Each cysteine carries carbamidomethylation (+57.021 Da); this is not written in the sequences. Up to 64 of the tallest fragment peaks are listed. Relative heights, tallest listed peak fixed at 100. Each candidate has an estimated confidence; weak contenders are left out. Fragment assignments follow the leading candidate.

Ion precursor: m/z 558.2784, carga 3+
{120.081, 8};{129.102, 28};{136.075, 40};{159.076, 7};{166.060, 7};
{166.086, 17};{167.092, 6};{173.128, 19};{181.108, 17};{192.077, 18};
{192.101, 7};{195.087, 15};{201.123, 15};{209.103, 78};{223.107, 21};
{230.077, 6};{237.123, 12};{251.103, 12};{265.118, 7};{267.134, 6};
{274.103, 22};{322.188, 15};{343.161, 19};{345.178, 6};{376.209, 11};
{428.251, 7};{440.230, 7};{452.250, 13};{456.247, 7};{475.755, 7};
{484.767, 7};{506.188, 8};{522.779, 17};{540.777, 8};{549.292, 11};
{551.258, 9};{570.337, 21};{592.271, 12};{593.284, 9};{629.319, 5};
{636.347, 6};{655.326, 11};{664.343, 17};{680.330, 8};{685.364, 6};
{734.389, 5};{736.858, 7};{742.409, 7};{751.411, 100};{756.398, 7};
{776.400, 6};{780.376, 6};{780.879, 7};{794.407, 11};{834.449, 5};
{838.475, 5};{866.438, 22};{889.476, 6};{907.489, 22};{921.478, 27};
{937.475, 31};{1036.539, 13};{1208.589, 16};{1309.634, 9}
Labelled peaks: y6 at 751.411, imm(Y) at 136.075, y8 at 937.475, y7 at 866.438, internal TGD at 274.103, internal PSRTK at 570.337, a2 at 173.128, internal GDVA at 343.161, y11 at 1208.589, b2 at 201.123, y9 at 1036.539, y12^2 at 655.326, y6^2 at 376.209, y12 at 1309.634, y13^2 at 736.858, y14^2 isotope at 780.879, y14^2 at 780.376, y5-18 at 636.347, y6-17 at 734.389
Likeliest peptide: ISYTGDVADPSRTKY
Posterior probability: 0.99
Competing matches: none in contention
Modified residues: none; Elemental formula: C73H113N19O26; Precursor mass error: +1.8 ppm; Matched intensity: 41%; Cleavages seen: 8 of 14; Protein match: Pyruvate carboxylase, mitochondrial (PC, P11498); Location: 704-718; Measured neutral mass: 1671.813 Da; Specificity: one end was not made by the enzyme; Stretches of unproven order: G5-D6, P10-Y15

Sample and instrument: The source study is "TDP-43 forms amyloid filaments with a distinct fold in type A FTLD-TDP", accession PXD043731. The sample was sourced from Homo sapiens. Enzyme: chymotrypsin. Acquisition details: instrument Orbitrap Eclipse, fragmentation HCD.